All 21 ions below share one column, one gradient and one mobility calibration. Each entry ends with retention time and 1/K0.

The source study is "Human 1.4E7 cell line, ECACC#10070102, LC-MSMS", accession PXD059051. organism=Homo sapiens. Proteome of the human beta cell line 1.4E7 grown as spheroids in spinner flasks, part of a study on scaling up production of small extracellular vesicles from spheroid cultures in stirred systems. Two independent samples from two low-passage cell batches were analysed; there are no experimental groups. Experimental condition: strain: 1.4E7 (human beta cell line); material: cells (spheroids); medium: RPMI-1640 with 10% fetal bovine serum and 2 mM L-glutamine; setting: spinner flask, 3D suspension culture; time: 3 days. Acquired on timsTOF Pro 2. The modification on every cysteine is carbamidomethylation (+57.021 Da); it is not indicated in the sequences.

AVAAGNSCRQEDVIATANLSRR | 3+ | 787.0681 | 17.3 min | 1.024
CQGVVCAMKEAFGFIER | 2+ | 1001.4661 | 41.1 min | 1.224
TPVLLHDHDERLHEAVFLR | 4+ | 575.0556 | 24.5 min | 0.879
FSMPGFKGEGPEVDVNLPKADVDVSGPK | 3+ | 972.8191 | 33.7 min | 1.162
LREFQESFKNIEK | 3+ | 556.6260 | 19.5 min | 0.851
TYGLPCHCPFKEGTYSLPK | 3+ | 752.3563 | 25.7 min | 0.922
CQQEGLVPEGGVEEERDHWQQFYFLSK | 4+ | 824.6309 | 35.1 min | 0.982
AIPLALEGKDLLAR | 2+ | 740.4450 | 33.6 min | 1.086
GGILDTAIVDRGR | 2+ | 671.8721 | 25.4 min | 0.983
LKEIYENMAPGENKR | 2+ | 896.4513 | 14.6 min | 1.104
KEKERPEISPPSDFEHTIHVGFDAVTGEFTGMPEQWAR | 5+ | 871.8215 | 38.2 min | 1.071
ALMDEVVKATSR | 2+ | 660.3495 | 26.5 min | 0.991
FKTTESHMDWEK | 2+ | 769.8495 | 13.3 min | 0.991
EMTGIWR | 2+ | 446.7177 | 22.5 min | 0.763
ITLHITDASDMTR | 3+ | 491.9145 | 24.2 min | 0.769
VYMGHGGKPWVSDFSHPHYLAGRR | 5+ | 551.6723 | 20.5 min | 0.829
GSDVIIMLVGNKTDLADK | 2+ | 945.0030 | 36.1 min | 1.191
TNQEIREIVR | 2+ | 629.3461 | 14.3 min | 0.929
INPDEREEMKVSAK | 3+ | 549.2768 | 9.9 min | 0.793
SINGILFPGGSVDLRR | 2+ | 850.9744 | 34.0 min | 1.093
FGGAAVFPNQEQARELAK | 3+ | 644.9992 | 25.3 min | 0.890